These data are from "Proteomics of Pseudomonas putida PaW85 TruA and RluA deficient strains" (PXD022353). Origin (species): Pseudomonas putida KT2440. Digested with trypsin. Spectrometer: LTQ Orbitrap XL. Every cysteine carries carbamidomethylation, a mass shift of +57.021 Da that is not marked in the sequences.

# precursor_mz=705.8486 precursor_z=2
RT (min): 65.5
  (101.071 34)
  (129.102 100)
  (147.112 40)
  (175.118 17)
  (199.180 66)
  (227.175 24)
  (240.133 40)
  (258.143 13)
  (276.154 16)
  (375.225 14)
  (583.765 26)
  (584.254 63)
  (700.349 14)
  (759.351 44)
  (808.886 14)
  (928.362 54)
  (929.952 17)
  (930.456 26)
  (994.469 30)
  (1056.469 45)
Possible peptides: {"LLQKCDYDVEK": "99%"}
PTMs: only the fixed ones; Elemental formula: C61H99N15O21S; Monoisotopic mass: 1409.6861 Da; Bonds covered: 6 of 10; Neutral mass: 1409.683 Da; Stretches of unproven order: C5-D8
Fragment ions:
101.071,imm Q
129.102,y1-H2O
147.112,y1
199.180,a2
227.175,b2
258.143,y2-H2O
276.154,y2
375.225,y3
583.765,y9-H2O^2+
584.254,y9-NH3^2+
928.362,y7
1056.469,y8